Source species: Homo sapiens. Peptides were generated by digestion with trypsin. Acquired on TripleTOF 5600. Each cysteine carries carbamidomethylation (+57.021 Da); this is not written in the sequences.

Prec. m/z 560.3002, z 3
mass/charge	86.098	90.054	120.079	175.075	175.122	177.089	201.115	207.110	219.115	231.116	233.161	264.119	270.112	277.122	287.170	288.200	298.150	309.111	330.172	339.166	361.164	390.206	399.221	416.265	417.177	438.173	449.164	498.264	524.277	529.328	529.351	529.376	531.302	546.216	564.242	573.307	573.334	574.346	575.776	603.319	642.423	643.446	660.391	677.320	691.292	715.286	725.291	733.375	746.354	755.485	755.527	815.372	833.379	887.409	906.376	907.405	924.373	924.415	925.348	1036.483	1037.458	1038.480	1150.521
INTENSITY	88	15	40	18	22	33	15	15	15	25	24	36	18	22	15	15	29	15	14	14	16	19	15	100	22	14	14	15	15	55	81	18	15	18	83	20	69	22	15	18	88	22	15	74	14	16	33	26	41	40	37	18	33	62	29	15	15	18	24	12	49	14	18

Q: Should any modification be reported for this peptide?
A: None to report.

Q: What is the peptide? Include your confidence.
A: EHPEALSCLLLQLR
How sure: high, 99%

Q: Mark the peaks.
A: 86.098 [imm L/I], 175.122 [y1], 288.200 [y2], 339.166 [b6^2], 416.265 [y3], 529.351 [y4], 564.242 [b5], 575.776 [b10^2], 642.423 [y5], 677.320 [b6], 746.354 [b7-H2O], 755.527 [y6], 906.376 [b8-H2O], 924.373 [b8], 1037.458 [b9]

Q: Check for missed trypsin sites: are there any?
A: No, none.

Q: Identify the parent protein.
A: Integrator complex subunit 3 (INTS3, Q68E01), residues 836 to 849.

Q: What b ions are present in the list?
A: b5, b6, b8, b9 and b10.

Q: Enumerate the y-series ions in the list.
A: y1, y2, y3, y4, y5 and y6.